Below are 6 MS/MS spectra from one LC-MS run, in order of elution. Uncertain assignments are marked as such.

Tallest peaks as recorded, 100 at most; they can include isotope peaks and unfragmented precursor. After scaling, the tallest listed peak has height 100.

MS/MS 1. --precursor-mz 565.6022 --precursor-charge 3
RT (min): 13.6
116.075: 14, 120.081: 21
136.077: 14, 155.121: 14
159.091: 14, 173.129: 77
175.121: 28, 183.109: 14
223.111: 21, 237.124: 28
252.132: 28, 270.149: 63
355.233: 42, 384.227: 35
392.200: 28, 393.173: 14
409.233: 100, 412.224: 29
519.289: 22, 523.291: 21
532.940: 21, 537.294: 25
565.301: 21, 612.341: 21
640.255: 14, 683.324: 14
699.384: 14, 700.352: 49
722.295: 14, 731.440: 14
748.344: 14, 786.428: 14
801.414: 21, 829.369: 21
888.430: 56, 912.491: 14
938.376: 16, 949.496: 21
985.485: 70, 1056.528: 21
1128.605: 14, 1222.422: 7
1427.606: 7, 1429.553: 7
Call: S[Phospho]ISLSAAPSTYQPHR
Estimated confidence: 0.50
Alternatives: SIS[Phospho]LSAAPSTYQPHR (0.45)
Annotated peaks, taking the likeliest candidate: 136.077 imm Y; 175.121 y1; 270.149 b3-H3PO4; 392.200 y3-NH3; 409.233 y3; 532.940 p-H3PO4 3+; 537.294 y4; 612.341 b7-H3PO4; 683.324 y5-NH3; 700.352 y5; 801.414 y6; 888.430 y7; 985.485 y8; 1056.528 y9

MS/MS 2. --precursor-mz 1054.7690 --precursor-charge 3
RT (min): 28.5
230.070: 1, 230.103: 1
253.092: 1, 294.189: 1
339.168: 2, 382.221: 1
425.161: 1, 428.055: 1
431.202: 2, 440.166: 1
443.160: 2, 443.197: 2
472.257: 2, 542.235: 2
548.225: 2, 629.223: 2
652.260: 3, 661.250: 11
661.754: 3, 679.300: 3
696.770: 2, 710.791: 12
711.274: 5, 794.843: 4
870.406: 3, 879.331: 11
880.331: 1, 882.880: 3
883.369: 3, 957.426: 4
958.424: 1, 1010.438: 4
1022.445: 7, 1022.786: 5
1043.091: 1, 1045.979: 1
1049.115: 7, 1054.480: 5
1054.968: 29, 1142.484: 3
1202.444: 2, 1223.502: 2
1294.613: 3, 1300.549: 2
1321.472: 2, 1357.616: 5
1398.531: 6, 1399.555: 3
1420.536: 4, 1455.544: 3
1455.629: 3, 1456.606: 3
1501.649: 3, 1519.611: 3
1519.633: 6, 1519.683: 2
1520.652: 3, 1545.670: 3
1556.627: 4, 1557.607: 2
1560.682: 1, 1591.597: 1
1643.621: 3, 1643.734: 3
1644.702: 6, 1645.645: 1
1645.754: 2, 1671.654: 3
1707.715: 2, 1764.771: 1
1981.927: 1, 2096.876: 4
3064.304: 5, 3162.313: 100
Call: HGTESDHDPETDVVSTGPVM[Oxidation]SSYS[Phospho]QEFK
Estimated confidence: 0.40
Alternatives: HGTESDHDPETDVVSTGPVM[Oxidation]SS[Phospho]YSQEFK (0.40); HGTESDHDPETDVVSTGPVM[Oxidation]S[Phospho]SYSQEFK (0.10)
Annotated peaks, taking the likeliest candidate: 440.166 b8 2+; 661.250 b12 2+; 661.754 b12 2+ 13C; 679.300 y12-H3PO4 2+; 710.791 b13 2+; 794.843 b15-H2O 2+; 870.406 y7-H3PO4; 879.331 b8; 880.331 b8 13C; 882.880 b17 2+; 957.426 y8-H3PO4; 958.424 y8-H3PO4 13C; 1142.484 y20 2+; 1202.444 y9; 1321.472 b12; 1357.616 y12-H3PO4; 1420.536 b13; 1501.649 b14-H2O; 1519.633 b14; 1545.670 y14-H3PO4; 1556.627 y13; 1707.715 b16

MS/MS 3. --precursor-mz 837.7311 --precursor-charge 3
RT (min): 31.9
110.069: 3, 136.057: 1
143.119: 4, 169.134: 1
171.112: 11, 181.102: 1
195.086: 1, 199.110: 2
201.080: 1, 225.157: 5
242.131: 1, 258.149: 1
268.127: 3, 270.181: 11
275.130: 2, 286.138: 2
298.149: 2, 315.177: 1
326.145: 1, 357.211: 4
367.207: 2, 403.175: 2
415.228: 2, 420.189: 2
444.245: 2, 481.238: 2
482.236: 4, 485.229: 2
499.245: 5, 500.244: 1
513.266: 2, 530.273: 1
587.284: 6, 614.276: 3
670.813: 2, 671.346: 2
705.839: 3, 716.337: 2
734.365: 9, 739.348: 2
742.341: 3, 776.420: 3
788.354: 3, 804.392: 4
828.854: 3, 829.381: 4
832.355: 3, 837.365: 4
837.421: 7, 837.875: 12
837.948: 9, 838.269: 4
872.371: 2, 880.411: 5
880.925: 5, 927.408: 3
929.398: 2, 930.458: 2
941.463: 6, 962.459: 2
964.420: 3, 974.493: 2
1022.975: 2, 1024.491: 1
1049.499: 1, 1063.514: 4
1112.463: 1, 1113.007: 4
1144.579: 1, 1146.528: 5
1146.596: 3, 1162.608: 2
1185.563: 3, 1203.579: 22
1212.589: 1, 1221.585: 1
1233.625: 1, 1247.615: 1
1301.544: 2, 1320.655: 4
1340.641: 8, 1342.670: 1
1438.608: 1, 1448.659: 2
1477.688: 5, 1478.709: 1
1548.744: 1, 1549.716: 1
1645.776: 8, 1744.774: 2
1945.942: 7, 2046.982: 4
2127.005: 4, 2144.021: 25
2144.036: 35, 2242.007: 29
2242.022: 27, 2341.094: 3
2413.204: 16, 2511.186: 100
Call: GLVPTSVNPAHHGPSEVFGSQAS[Phospho]R
Estimated confidence: 0.80
Alternatives: GLVPTSVNPAHHGPSEVFGS[Phospho]QASR (0.20)
Annotated peaks, taking the likeliest candidate: 110.069 imm H; 143.119 a2; 171.112 b2; 268.127 int(PTS-H2O); 270.181 b3; 286.138 int(PTS); 315.177 y3-H3PO4; 420.189 int(FGSQ); 530.273 y5-H3PO4; 587.284 y6-H3PO4; 670.813 y13-H3PO4 2+; 734.365 y7-H3PO4; 739.348 y14-H3PO4 2+; 788.354 y14 2+; 872.371 y16 2+; 880.411 y17-H3PO4 2+; 929.398 y17 2+; 962.459 y9-H3PO4; 1049.499 y10-H3PO4; 1113.007 y21-NH3 2+; 1203.579 y12-H3PO4; 1301.544 y12; 1340.641 y13-H3PO4; 1438.608 y13; 1477.688 y14-H3PO4; 1548.744 y15-H3PO4; 1645.776 y16-H3PO4; 1945.942 y19-H3PO4; 2046.982 y20-H3PO4; 2144.021 y21-H3PO4; 2242.007 y21; 2341.094 y22; 2511.186 p

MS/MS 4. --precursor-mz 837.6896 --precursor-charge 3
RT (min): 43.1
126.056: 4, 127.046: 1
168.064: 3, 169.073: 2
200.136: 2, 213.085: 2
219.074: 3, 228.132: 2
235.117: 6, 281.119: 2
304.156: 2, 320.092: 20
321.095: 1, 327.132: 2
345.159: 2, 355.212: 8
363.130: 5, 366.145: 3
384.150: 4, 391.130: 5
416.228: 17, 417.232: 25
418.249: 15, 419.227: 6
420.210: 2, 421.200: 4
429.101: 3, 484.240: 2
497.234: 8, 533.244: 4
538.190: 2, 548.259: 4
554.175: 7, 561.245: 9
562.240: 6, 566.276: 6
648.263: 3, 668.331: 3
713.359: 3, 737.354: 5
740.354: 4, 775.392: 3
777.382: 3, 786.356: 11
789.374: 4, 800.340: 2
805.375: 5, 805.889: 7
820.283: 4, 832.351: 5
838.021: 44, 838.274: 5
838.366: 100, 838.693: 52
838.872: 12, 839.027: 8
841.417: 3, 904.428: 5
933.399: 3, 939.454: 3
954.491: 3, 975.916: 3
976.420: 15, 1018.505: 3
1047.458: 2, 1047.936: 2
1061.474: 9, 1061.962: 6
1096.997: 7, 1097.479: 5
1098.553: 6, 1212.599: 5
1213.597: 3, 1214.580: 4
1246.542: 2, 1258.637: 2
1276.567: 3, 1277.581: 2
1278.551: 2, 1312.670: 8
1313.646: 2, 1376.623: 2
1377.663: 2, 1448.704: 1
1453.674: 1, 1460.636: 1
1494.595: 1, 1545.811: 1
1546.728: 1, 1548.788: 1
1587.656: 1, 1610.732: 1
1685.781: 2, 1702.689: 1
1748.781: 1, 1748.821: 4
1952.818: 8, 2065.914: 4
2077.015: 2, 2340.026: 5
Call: GDM[Oxidation]AGLSSS[Phospho]PHVDGSLENLEPM[Oxidation]R
Estimated confidence: 0.45
Alternatives: GDM[Oxidation]AGLSSSPHVDGS[Phospho]LENLEPM[Oxidation]R (0.15); GDM[Oxidation]AGLS[Phospho]SSPHVDGSLENLEPM[Oxidation]R (0.10); GDM[Oxidation]AGLSS[Phospho]SPHVDGSLENLEPM[Oxidation]R (0.10)
Annotated peaks, taking the likeliest candidate: 320.092 b3; 321.095 b3 13C; 327.132 b4-CH4SO; 355.212 y3-CH4SO; 384.150 b5-CH4SO; 391.130 b4; 497.234 b6-CH4SO; 533.244 a6; 548.259 y4; 561.245 b6; 648.263 b7; 775.392 y6; 805.375 y14 2+; 904.428 y7; 975.916 y17 2+; 1276.567 y11; 1277.581 y11 13C

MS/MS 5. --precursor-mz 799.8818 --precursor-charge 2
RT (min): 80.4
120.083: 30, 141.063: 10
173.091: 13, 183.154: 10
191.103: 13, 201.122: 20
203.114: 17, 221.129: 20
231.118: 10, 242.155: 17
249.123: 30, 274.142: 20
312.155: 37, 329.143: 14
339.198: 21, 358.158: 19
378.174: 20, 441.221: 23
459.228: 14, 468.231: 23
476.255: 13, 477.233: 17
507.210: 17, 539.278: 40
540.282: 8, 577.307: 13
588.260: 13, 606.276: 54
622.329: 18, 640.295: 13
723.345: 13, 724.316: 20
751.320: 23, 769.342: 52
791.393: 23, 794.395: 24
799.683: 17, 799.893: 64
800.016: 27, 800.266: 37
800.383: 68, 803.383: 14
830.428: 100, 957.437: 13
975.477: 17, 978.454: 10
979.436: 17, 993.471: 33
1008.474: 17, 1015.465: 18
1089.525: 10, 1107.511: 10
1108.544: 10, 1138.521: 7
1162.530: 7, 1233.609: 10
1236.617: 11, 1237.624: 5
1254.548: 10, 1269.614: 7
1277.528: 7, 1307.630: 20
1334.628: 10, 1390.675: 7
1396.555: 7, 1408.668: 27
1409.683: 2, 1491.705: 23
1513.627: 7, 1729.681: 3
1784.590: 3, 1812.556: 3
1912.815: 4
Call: EVTFEYPIQEATTA
Estimated confidence: 0.90
Share of listed intensity explained: 43%; Stretches of unproven order: E1-T3, P7-A11, T13-A14
Annotated peaks: 120.083 imm F; 173.091 y2-H2O; 191.103 y2; 201.122 a2; 221.129 int(TF-CO); 249.123 int(TF); 274.142 y3-H2O; 312.155 b3-H2O; 459.228 b4-H2O; 477.233 b4; 588.260 b5-H2O; 606.276 b5; 751.320 b6-H2O; 769.342 b6; 830.428 y8; 975.477 y9-H2O; 993.471 y9; 1089.525 b9-H2O; 1269.614 y11; 1307.630 b11; 1390.675 b12-H2O; 1408.668 b12; 1409.683 b12 13C; 1491.705 b13-H2O

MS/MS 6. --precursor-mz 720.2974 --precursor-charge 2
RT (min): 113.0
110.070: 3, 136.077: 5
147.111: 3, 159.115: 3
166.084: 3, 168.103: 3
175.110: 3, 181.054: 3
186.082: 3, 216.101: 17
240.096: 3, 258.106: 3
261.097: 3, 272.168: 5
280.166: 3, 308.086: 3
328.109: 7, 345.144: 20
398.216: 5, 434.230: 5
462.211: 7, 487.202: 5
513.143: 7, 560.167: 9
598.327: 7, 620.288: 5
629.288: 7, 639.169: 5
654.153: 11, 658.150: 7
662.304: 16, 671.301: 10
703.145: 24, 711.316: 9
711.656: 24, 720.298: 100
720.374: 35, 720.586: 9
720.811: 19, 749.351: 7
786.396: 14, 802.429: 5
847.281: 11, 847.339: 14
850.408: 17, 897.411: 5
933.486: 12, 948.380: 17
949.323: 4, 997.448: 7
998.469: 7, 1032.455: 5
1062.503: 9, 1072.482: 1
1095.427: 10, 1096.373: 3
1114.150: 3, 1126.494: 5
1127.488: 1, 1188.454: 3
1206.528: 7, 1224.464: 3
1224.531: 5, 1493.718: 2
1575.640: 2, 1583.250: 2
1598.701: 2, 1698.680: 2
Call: SQEFTSSIS[Phospho]M[Oxidation]AR
Estimated confidence: 0.80
Alternatives: SQEFTSS[Phospho]ISM[Oxidation]AR (0.05); none of these (0.15)
Annotated peaks, taking the likeliest candidate: 216.101 b2; 328.109 b3-NH3; 345.144 b3; 462.211 y4-H3PO4; 671.301 p-H3PO4 2+; 720.298 p 2+; 749.351 y7-H3PO4; 847.339 y7; 850.408 y8-H3PO4; 948.380 y8

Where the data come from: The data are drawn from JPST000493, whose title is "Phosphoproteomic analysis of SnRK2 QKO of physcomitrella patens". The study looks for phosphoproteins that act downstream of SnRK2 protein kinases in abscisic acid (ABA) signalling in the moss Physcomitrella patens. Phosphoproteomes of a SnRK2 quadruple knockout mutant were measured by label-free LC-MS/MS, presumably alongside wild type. The sample: organism: Physcomitrella patens. Protease for the digest: trypsin. Analysis was carried out on TripleTOF 5600.